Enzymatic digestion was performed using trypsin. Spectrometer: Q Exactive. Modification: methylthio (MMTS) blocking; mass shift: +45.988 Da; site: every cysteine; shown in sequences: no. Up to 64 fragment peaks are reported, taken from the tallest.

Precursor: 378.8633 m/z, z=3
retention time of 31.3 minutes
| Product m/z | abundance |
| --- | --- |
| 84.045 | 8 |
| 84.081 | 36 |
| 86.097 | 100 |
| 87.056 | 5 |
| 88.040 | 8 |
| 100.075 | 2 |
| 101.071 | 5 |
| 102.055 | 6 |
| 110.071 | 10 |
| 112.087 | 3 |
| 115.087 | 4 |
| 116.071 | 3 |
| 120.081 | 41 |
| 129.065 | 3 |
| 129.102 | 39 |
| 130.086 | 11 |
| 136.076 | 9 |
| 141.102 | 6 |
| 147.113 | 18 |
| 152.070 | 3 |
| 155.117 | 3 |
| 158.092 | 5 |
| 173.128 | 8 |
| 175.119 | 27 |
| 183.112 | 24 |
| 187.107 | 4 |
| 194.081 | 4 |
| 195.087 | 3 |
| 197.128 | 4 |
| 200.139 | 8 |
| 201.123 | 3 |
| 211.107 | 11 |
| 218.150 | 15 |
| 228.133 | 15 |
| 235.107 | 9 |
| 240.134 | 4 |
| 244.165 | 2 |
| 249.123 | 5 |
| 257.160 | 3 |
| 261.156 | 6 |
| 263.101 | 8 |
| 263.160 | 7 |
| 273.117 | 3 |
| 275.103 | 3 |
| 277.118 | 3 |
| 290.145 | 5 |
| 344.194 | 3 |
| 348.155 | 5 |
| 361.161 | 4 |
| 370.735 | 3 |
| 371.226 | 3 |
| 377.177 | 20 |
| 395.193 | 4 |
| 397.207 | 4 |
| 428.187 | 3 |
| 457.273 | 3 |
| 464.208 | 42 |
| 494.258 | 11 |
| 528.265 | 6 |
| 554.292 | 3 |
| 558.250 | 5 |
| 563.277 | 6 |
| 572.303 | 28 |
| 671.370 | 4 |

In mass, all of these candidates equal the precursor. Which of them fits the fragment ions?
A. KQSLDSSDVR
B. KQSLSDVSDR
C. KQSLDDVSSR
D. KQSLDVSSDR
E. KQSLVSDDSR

D
Totals of matched b and y ions: 6 for A, 6 for B, 6 for C, 10 for D and 5 for E.

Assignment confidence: 0.99
Marked peaks: 84.045 Imm-Q-NH3 | 84.081 Imm-K-NH3 | 86.097 Imm-L/I | 88.040 Imm-D | 101.071 Imm-Q | 112.087 Imm-R-NH3 | 120.081 b2-H2O(2+) | 158.092 y1-NH3 | 173.128 internal SL-CO | 175.119 y1 | 183.112 internal SL-H2O | 187.107 internal VS | 201.123 internal SL | 240.134 b2-NH3 | 257.160 b2 | 273.117 y2-NH3 | 290.145 y2 | 344.194 b3 | 377.177 y3 | 457.273 b4 | 464.208 y4 | 554.292 b5-H2O | 563.277 y5 | 572.303 b5 | 671.370 b6